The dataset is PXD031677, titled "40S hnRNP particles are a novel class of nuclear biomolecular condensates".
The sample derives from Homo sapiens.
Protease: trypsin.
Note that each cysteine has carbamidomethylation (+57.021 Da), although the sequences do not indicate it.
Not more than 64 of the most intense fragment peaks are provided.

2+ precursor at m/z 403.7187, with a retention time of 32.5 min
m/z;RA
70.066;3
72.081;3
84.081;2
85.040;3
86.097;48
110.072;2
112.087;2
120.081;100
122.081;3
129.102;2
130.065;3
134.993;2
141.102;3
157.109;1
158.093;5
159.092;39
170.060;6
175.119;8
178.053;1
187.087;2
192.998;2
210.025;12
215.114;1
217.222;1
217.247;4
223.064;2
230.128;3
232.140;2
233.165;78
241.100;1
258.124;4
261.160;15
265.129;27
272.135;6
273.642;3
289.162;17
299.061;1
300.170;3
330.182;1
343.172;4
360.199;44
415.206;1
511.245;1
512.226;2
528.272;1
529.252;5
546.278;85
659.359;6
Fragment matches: 175.119: y1, 232.140: y2, 289.162: y3, 360.199: y4, 546.278: y5, 273.642: y5 2+, 659.359: y6, 330.182: y6 2+, 261.160: b2, 157.109: y1-H2O, 158.093: y1-NH3, 215.114: y2-NH3, 272.135: y3-NH3, 343.172: y4-NH3, 529.252: y5-NH3, 265.129: y5-NH3 2+, 233.165: a2, 230.128: internal-WA-CO, 258.124: internal-WA, 300.170: internal-LW, 86.097: imm(L/I), 112.087: imm(R-NH3), 120.081: imm(F), 159.092: imm(W)
Possible identities:
1) FLWAGGR (secure, 99%)
Modified residues: none
Formula: C39H55N11O8
Matched intensity: 89%
Backbone bonds with an ion: 6 of 6
From protein: Heterogeneous nuclear ribonucleoprotein U (HNRNPU, Q00839)
Residues: 318-324
Stretches of unproven order: none